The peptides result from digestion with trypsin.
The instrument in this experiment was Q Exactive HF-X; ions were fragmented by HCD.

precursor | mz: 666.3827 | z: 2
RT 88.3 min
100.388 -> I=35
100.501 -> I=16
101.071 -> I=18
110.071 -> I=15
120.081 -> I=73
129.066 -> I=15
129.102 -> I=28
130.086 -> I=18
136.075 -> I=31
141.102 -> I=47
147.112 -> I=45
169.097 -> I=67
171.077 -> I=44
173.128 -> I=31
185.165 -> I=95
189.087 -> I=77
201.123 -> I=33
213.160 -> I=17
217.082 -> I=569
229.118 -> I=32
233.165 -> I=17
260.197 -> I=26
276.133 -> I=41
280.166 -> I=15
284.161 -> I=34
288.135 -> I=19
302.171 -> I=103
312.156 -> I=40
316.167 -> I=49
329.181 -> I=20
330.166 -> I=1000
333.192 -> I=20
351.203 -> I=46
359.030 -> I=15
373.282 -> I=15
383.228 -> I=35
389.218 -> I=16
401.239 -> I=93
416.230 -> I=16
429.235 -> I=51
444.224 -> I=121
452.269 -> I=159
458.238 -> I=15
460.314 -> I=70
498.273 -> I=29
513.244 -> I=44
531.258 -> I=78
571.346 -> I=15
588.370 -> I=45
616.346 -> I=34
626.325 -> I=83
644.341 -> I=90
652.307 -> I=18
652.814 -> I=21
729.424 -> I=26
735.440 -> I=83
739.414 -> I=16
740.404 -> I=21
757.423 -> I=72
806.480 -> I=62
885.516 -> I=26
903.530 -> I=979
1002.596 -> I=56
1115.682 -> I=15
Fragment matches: y1 +K (147.112) | y2 +L (260.197) | y3 +L (373.282) | y4 +S (460.314) | y5 +Q (588.370) | y6 +F (735.440) | y7 +A (806.480) | y8 +P (903.530) | y8(2+) (452.269) | y9 +V (1002.596) | y10 +L (1115.682) | b2 +TD (217.082) | b3 +L (330.166) | b4 +V (429.235) | y1-H2O (129.102) | y1-NH3 (130.086) | y5-NH3 (571.346) | y8-H2O (885.516) | b3-H2O (312.156) | a2 (189.087) | a3 (302.171) | a4 (401.239) | internal PA-CO (141.102) | internal PA (169.097) | internal SL-CO (173.128) | internal LV-CO (185.165) | internal SL (201.123) | internal LV (213.160) | internal DL (229.118) | internal FQ (276.133) | internal PAF (316.167) | internal QSL (329.181) | internal PAFQ (444.224) | internal PAFQS (531.258) | internal PAFQSL (644.341) | imm Q (101.071) | imm F (120.081)
Best hit: TDLVPAFQSLLK
Chance of being right: 99%
Modified residues: none
Molecular formula: C62H102N14O18
Monoisotopic mass: 1330.7497 Da
Error: +0.9 ppm
Intensity explained: 85%
Bond coverage: 10 of 11
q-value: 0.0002
Order taken from the database: T1-D2